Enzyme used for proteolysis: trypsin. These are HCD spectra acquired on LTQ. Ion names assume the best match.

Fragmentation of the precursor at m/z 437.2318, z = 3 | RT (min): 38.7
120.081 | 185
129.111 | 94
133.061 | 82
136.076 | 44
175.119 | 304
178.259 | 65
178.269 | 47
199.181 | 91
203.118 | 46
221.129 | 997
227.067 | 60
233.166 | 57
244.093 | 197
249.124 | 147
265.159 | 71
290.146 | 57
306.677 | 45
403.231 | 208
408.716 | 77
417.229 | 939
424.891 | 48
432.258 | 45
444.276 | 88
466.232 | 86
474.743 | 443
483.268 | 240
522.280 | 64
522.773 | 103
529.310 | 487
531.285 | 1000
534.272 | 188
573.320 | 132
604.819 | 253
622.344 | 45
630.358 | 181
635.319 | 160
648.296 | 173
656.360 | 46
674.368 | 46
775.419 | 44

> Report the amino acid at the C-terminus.
The residue is arginine (R).

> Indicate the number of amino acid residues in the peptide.
11 amino acid residues.

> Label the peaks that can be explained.
120.08 (imm. F), 175.12 (y1), 221.13 (a2), 249.12 (b2), 408.72 (y7-NH3^2), 417.23 (y7^2), 474.74 (y8^2), 483.27 (y4), 522.28 (y9-H2O^2), 522.77 (y9-NH3^2), 531.29 (y9^2), 604.82 (y10^2), 622.34 (y5-NH3)

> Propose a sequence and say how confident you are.
TFIDGHRPPNR (high)